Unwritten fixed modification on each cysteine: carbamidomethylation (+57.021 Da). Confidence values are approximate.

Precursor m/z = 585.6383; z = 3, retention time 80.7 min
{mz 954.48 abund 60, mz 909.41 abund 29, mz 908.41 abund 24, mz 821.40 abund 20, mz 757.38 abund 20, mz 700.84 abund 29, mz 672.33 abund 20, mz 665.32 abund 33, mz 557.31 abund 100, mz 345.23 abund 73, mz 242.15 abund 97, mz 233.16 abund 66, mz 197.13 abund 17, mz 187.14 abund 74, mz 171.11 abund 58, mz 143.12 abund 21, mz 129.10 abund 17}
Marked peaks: 345.23: y3+, 557.31: y5+, 672.33: y6+, 665.32: y12++, 700.84: y13++, 757.38: y14++, 171.11: b2+, 242.15: b3+, 143.12: a2+
Candidates, best first:
* IGALADVNNSKDPDGLR, good
Modified residues: none
Elemental formula: C73H123N23O27
Precursor mass error: -1.6 ppm
Cleavages seen: 7 of 16
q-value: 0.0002
From protein: Protein mago nashi homolog (mag-1, P49029)

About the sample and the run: The sample comes from Caenorhabditis elegans. Conditions of this sample: material: whole animals, neuronal proteins labelled by TurboID; genotype: pkc-1(nj3) loss of function; pan-neuronal TurboID; time: young adult; extract: streptavidin-enriched proteins, total peptides. enzyme=trypsin. The measurements used Q Exactive HF as the mass spectrometer and HCD for fragmentation.